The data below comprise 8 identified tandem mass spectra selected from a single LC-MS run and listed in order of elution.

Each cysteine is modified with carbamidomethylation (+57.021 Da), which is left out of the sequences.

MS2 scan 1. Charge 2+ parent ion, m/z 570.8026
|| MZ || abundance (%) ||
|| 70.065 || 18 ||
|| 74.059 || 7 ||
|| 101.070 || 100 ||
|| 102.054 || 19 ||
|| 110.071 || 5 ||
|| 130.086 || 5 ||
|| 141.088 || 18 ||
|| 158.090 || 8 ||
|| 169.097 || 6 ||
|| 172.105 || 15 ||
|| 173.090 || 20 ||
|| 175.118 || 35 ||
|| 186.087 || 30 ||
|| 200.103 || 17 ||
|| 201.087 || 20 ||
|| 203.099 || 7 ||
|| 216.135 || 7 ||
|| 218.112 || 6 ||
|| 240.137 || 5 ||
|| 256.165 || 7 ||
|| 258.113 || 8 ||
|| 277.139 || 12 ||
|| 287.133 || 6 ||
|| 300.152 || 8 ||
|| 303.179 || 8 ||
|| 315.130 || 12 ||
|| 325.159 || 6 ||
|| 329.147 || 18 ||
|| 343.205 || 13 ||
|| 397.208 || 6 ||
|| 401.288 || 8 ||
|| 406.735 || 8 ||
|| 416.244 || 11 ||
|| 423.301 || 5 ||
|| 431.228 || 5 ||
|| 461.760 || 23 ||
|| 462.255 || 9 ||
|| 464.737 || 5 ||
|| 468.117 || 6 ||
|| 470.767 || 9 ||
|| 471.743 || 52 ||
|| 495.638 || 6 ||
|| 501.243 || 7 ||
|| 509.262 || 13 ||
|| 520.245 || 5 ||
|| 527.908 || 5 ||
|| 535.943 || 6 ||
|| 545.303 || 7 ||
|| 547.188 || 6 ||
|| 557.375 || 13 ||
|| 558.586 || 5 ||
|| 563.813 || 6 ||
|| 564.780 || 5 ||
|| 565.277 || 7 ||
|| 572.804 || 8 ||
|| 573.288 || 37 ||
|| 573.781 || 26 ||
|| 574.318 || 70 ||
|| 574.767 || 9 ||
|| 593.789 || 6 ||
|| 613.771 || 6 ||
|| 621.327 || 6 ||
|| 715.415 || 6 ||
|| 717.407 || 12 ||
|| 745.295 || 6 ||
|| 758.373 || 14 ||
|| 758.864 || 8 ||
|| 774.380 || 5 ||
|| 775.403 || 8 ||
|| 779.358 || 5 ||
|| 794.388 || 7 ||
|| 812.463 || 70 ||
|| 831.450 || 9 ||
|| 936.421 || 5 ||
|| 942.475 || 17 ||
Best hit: AEQPGLELQR (0.99)
Labelled peaks:
- 70.065: Imm-P
- 101.070: Imm-Q
- 102.054: Imm-E
- 158.090: y1-17
- 173.090: a2
- 175.118: y1
- 201.087: b2
- 303.179: y2
- 329.147: b3
- 397.208: internal-PGLE
- 406.735: y7^2
- 461.760: y8-18^2
- 462.255: y8-17^2
- 470.767: y8^2
- 545.303: y4
- 715.415: y6
- 812.463: y7

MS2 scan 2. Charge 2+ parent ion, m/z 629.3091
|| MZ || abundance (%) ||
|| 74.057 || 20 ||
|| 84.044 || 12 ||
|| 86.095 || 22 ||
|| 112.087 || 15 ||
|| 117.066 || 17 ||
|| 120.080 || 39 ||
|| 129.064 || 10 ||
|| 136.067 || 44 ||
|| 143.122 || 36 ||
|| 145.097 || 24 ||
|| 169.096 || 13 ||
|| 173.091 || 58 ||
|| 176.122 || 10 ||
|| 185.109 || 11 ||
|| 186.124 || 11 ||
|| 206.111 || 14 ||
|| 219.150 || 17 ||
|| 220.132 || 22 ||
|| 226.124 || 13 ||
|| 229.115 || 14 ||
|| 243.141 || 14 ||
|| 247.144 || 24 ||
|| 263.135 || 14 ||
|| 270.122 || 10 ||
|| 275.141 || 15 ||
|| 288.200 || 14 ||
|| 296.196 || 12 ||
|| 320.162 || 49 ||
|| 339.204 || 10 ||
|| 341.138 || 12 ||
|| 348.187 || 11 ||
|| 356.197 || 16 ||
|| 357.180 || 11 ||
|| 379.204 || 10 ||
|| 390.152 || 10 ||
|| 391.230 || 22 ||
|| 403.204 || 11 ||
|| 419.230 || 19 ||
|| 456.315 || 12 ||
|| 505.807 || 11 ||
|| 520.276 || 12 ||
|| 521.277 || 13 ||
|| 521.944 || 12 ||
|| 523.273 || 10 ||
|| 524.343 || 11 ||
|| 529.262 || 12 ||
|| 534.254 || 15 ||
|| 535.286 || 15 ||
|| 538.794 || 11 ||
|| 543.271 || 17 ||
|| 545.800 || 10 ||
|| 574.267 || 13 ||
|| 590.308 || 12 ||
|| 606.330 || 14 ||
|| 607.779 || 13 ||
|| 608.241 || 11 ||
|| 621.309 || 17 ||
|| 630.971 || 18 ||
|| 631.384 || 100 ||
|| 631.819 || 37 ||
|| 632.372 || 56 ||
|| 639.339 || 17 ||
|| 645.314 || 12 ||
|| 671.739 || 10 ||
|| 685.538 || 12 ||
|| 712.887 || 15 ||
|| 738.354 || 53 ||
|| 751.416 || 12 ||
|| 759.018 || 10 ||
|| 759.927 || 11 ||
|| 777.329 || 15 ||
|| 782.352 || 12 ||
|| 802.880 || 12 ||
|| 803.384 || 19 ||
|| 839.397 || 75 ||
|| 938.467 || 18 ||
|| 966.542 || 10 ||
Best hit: TAFVTGASSGFGR (0.99)
Labelled peaks:
- 112.087: Imm-R-17
- 120.080: Imm-F
- 145.097: a2
- 173.091: b2
- 320.162: b3
- 379.204: y3
- 391.230: a4
- 419.230: b4
- 520.276: b5
- 523.273: y5
- 543.271: y11^2
- 738.354: y8
- 839.397: y9
- 938.467: y10

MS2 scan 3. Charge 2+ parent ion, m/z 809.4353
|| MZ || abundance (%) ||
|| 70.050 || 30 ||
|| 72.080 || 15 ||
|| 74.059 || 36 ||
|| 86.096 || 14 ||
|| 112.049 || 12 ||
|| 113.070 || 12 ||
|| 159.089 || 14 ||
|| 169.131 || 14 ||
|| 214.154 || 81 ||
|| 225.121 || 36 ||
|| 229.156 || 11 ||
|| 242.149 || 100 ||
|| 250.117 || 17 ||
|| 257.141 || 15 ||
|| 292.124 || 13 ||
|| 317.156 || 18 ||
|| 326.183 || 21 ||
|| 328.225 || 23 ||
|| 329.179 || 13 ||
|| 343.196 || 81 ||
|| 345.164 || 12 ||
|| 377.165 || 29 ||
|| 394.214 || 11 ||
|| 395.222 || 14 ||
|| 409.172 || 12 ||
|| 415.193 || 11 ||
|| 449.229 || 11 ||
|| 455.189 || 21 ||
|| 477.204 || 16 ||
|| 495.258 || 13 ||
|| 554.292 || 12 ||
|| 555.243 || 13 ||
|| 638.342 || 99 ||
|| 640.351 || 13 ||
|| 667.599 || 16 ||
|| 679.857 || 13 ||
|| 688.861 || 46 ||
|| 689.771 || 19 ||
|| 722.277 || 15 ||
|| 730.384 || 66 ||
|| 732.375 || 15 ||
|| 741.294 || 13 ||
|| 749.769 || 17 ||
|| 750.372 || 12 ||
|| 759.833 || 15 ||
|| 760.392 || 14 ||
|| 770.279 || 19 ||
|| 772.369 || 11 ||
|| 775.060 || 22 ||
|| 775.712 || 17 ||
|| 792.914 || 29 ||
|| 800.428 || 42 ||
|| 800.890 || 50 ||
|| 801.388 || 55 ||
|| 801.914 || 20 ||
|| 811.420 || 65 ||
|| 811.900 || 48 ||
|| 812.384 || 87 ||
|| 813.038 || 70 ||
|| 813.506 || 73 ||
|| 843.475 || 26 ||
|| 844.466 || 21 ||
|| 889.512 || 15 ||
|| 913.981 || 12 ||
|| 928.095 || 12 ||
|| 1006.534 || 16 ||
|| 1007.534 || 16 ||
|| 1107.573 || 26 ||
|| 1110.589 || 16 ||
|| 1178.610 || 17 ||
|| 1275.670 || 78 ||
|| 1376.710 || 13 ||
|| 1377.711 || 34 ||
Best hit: QLTPATYIGNAAAQAK (0.90)
Labelled peaks:
- 74.059: Imm-T
- 86.096: Imm-L/I
- 214.154: a2
- 225.121: b2-17
- 242.149: b2
- 329.179: y3-17
- 343.196: b3
- 495.258: y10-17^2
- 554.292: y11^2
- 638.342: y13^2
- 679.857: y14-18^2
- 688.861: y14^2
- 730.384: y8
- 800.428: parent-18^2
- 843.475: y9
- 1006.534: y10
- 1007.534: y10+i
- 1107.573: y11
- 1178.610: y12
- 1275.670: y13
- 1376.710: y14

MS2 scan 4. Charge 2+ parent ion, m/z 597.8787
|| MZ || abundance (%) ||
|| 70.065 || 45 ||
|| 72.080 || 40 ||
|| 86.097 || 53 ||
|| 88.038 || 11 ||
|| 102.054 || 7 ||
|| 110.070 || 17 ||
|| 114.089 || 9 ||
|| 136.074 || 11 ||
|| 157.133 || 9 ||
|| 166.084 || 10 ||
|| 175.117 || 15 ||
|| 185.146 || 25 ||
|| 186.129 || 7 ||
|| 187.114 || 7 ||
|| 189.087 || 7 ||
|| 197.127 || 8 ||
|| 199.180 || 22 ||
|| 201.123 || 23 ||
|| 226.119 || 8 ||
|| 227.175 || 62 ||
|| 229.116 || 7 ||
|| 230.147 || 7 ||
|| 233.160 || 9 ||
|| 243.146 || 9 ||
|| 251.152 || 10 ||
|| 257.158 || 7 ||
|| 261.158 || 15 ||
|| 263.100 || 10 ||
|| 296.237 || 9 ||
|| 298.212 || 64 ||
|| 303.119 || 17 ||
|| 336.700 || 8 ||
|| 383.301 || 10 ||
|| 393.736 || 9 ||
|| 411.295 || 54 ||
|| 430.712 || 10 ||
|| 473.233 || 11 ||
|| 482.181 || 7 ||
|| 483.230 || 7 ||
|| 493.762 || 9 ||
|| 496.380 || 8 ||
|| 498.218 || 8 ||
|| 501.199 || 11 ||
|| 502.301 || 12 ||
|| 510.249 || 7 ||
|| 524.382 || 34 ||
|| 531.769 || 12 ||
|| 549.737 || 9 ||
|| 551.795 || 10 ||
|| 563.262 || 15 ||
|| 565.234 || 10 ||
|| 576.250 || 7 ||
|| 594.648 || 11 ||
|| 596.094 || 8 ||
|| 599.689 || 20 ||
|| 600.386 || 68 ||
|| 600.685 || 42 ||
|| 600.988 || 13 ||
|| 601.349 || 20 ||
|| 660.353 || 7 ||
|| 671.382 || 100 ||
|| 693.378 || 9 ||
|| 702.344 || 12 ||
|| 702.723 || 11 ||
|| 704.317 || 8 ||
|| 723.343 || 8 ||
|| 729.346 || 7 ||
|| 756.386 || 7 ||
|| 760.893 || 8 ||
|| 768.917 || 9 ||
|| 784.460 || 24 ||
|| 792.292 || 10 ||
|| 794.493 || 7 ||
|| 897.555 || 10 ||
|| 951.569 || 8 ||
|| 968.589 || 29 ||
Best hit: LLALLPASGLAR (0.90)
Labelled peaks:
- 70.065: Imm-P
- 86.097: Imm-L/I
- 175.117: y1
- 199.180: a2
- 227.175: b2
- 298.212: b3
- 383.301: a4
- 411.295: b4
- 524.382: b5
- 671.382: y7
- 784.460: y8
- 897.555: y9
- 951.569: y10-17
- 968.589: y10

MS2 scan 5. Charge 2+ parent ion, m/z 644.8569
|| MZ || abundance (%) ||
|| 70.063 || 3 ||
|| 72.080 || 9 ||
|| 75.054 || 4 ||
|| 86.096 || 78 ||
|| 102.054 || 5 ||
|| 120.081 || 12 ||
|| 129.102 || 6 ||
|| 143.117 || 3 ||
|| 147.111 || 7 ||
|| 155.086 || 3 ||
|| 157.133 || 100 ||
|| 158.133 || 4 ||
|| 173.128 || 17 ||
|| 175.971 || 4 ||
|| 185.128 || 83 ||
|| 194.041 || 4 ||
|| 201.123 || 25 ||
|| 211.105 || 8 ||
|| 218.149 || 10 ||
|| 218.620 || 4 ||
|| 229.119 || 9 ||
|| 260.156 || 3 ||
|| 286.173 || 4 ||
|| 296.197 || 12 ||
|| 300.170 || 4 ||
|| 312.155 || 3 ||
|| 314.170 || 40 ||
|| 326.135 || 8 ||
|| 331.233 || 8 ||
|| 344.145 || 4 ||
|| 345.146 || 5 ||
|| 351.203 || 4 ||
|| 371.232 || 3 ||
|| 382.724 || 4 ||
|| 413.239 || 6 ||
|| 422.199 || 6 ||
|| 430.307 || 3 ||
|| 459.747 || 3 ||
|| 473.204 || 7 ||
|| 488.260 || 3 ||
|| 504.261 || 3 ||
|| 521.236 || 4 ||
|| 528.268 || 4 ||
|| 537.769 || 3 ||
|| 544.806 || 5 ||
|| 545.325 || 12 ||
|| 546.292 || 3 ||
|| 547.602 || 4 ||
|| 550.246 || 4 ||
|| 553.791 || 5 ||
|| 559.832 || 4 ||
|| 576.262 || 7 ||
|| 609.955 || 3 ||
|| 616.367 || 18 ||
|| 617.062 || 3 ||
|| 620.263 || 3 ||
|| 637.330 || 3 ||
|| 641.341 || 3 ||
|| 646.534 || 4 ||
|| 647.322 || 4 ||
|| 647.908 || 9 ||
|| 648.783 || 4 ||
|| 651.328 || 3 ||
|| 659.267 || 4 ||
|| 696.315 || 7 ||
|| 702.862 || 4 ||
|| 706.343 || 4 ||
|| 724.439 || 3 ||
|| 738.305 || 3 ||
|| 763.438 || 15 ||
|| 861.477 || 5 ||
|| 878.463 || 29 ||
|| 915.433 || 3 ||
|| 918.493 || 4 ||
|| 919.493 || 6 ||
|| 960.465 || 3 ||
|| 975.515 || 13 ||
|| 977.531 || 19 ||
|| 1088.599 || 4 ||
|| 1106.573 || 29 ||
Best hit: ISLGGPIFDIEK (0.99)
Labelled peaks:
- 70.063: Imm-P
- 86.096: Imm-L/I
- 102.054: Imm-E
- 120.081: Imm-F
- 129.102: y1-18
- 147.111: y1
- 173.128: a2
- 201.123: b2
- 296.197: b3-18
- 371.232: b4
- 459.747: y8^2
- 488.260: y9^2
- 504.261: y4
- 544.806: y10^2
- 651.328: y5
- 861.477: y7
- 918.493: y8
- 975.515: y9
- 1088.599: y10
Probably co-isolated: AIEVDFADVLAK [z=2] - b2 185.128, y2 218.149, b3 314.170, y3 331.233, b4 413.239, b5 528.268, y6 616.367, y7 763.438, y8 878.463, b9 960.465, y9 977.531, y10 1106.573

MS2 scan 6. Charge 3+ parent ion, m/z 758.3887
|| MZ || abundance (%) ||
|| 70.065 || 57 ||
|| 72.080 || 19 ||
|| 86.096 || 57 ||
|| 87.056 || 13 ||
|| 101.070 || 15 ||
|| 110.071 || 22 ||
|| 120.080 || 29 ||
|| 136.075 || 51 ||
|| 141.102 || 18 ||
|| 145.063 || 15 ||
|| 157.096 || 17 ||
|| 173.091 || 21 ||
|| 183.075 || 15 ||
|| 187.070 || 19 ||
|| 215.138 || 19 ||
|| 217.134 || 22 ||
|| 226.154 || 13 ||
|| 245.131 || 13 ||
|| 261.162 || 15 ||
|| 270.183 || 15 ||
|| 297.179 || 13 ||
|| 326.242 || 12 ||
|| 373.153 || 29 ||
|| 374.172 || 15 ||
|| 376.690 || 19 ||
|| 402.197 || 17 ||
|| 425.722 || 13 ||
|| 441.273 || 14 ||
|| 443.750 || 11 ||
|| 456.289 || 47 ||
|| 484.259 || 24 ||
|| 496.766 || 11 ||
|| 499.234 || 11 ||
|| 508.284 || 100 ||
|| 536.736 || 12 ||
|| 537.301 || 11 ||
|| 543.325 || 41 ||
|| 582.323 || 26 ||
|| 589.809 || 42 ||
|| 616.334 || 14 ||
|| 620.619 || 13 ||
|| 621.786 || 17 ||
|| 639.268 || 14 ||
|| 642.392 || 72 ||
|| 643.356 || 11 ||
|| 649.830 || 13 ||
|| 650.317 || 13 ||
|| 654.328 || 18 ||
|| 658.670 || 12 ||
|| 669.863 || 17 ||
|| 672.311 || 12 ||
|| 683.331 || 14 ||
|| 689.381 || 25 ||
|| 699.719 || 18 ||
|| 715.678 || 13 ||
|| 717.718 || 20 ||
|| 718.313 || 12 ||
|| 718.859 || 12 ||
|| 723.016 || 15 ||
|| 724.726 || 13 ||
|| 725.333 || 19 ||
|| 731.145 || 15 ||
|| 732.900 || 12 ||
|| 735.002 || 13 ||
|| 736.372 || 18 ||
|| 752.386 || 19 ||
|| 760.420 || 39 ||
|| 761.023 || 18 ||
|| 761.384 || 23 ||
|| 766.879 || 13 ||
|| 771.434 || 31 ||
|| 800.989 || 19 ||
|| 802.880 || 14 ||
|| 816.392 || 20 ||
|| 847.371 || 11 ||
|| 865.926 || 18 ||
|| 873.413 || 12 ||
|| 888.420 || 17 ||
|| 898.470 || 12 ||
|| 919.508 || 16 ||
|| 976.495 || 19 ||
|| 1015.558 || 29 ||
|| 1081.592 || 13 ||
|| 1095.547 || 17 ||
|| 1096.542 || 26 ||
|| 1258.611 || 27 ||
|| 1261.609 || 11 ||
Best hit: LEQPHFITEYPFEVSPLAR (0.90)
Labelled peaks:
- 70.065: Imm-P
- 72.080: Imm-V
- 86.096: Imm-L/I
- 101.070: Imm-Q
- 110.071: Imm-H
- 120.080: Imm-F
- 136.075: Imm-Y
- 215.138: a2
- 217.134: internal-PF-28
- 245.131: internal-PF
- 261.162: internal-FI
- 374.172: internal-PFE
- 376.690: b6^2
- 456.289: y4
- 508.284: y9^2
- 543.325: y5
- 589.809: y10^2
- 642.392: y6
- 654.328: y11^2
- 771.434: y7
- 816.392: b13^2
- 865.926: b14^2
- 1015.558: y9
- 1095.547: b9
- 1258.611: b10

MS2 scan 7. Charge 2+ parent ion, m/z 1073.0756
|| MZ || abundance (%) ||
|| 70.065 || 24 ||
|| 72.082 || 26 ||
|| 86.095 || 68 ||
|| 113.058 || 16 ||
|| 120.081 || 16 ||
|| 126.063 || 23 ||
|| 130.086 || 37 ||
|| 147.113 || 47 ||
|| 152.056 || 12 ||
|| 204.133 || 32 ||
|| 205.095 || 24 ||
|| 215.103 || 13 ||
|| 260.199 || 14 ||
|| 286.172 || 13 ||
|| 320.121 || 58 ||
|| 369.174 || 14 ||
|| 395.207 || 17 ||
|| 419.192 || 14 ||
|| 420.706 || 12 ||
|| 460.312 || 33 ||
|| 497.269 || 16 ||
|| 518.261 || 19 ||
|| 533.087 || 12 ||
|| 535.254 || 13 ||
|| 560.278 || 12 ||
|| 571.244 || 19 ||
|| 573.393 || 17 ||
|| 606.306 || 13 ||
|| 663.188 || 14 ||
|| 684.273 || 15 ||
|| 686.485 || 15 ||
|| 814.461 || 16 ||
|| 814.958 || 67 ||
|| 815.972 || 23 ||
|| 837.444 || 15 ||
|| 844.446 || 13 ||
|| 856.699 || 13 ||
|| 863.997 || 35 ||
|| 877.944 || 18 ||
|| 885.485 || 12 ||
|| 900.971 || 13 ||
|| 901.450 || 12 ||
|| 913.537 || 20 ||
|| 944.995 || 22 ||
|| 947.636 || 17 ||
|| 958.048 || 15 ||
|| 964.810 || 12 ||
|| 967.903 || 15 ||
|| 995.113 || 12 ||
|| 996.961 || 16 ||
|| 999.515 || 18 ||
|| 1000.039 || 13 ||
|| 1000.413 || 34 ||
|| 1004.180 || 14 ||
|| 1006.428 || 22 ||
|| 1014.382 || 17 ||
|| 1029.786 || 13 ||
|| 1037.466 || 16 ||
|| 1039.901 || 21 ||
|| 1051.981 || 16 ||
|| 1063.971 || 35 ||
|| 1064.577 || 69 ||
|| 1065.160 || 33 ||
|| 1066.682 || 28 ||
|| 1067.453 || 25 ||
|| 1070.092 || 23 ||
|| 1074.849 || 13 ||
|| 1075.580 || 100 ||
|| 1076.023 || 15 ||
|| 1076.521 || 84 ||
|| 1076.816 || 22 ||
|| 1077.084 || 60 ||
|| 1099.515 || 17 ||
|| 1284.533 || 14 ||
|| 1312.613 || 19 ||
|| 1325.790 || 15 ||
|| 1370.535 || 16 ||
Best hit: GFDVVSGGTQNHLFLLSLIK (0.99)
Labelled peaks:
- 72.082: Imm-V
- 86.095: Imm-L/I
- 120.081: Imm-F
- 130.086: y1-17
- 147.113: y1
- 205.095: b2
- 260.199: y2
- 320.121: b3
- 419.192: b4
- 460.312: y4
- 518.261: b5
- 573.393: y5
- 686.485: y6
- 814.461: y15^2
- 863.997: y16^2
- 877.944: b17-18^2
- 913.537: y17^2
- 1000.039: b19^2
- 1064.577: parent-17^2
- 1066.682: y9-17
- 1312.613: b13
- 1325.790: y11

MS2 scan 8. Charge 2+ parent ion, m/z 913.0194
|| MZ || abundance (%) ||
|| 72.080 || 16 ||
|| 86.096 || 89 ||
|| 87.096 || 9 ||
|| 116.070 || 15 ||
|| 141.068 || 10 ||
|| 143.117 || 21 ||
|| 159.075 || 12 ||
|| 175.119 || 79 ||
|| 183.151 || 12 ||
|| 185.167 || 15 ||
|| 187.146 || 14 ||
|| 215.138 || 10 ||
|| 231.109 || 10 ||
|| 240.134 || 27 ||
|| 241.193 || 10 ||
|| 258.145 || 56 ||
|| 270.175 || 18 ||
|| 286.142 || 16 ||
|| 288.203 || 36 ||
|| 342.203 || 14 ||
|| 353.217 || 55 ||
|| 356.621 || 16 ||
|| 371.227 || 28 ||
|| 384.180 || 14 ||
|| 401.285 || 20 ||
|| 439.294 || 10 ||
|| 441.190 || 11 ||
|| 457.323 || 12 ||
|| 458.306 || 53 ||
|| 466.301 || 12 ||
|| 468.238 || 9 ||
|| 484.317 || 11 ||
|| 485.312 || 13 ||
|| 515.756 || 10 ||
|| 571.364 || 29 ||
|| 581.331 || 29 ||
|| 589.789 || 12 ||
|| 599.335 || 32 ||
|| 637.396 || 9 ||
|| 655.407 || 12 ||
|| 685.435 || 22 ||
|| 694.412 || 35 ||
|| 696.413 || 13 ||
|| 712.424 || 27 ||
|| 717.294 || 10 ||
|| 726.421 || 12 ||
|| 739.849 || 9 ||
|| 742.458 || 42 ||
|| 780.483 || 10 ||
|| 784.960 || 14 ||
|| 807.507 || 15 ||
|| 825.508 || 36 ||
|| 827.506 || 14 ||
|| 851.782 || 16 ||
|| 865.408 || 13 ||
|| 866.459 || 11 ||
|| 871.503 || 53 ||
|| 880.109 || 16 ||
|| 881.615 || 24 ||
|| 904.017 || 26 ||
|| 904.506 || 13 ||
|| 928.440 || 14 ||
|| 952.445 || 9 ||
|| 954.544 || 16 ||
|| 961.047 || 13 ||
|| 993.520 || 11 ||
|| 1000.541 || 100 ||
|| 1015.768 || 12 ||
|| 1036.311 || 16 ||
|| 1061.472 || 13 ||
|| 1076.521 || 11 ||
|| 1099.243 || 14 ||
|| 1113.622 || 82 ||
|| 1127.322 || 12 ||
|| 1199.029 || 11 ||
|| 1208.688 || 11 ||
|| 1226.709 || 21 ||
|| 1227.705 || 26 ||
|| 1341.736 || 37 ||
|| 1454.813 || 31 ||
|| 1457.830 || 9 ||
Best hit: GLSLLDLIEEGNLGLIR (0.99)
Labelled peaks:
- 86.096: Imm-L/I
- 143.117: a2
- 175.119: y1
- 240.134: b3-18
- 258.145: b3
- 288.203: y2
- 342.203: internal-LLD
- 353.217: b4-18
- 371.227: b4
- 401.285: y3
- 458.306: y4
- 466.301: b5-18
- 484.317: b5
- 581.331: b6-18
- 599.335: b6
- 685.435: y6
- 694.412: b7-18
- 712.424: b7
- 742.458: y7
- 807.507: b8-18
- 825.508: b8
- 871.503: y8
- 904.017: parent-18^2
- 904.506: parent-17^2
- 954.544: b9
- 1000.541: y9
- 1113.622: y10
- 1208.688: y11-18
- 1226.709: y11
- 1227.705: y11+i
- 1341.736: y12
- 1454.813: y13

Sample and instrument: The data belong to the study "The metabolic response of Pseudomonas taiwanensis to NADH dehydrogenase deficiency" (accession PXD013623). The biological material was derived from Pseudomonas taiwanensis. Experimental condition: strain: VLB120; material: cells. The protease used was trypsin. Instrument = 6550 iFunnel Q-TOF LC/MS.